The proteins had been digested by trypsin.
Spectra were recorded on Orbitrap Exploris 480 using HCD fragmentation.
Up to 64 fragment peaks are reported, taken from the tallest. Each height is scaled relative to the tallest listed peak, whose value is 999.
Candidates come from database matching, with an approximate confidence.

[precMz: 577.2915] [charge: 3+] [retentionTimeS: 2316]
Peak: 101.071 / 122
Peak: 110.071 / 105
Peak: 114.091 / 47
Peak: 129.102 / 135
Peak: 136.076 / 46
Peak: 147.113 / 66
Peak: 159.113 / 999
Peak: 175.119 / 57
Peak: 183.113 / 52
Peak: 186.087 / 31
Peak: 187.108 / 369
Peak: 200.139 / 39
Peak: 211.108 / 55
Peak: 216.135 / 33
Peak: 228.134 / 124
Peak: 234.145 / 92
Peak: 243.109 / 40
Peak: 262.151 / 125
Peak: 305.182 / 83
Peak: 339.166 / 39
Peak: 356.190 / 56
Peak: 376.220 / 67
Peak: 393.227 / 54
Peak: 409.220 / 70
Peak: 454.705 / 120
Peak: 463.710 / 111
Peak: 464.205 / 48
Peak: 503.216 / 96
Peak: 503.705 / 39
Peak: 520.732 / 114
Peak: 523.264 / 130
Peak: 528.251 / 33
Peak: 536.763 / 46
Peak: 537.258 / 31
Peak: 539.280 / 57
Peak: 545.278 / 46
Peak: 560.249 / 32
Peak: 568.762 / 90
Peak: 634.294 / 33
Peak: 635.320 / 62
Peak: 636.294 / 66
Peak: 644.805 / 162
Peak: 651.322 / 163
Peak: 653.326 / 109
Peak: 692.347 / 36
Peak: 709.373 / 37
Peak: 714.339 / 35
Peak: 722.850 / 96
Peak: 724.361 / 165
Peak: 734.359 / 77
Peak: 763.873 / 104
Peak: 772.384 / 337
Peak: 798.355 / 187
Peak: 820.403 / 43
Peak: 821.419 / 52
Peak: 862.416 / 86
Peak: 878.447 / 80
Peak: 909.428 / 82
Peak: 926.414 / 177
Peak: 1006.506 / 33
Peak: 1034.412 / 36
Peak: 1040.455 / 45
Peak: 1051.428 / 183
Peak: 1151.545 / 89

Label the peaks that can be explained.
- immonium Q, 101.071
- immonium H, 110.071
- y1-H2O+, 129.102
- immonium Y, 136.076
- y1+, 147.113
- a2+, 159.113
- internal-NA, 186.087
- b2+, 187.108
- y2-H2O+, 216.135
- y2+, 234.145
- internal-GNA, 243.109
- y3+, 305.182
- y4+, 376.220
- internal-VGVH, 393.227
- y5+, 539.280
- y6-H2O+, 635.320
- y6-NH3+, 636.294
- y13++, 644.805
- y6+, 653.326
- y15-NH3++, 714.339
- y15++, 722.850
- y7+, 724.361
- y16-NH3++, 763.873
- y16++, 772.384
- b9+, 821.419
- b10+, 878.447
- b11+, 1006.506
- y12+, 1151.545

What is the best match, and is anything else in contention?
SVVGVHGNAGQANYAASK
ID confidence: 99%
Lower-ranked matches: n/a

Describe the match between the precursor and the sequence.
Referenced to the computed m/z of 577.2921, the error is -1.0 ppm.

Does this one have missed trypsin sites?
Zero.

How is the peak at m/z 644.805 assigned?
m/z 644.805 = y13++; the last 13 residues (HGNAGQANYAASK), charge 2+.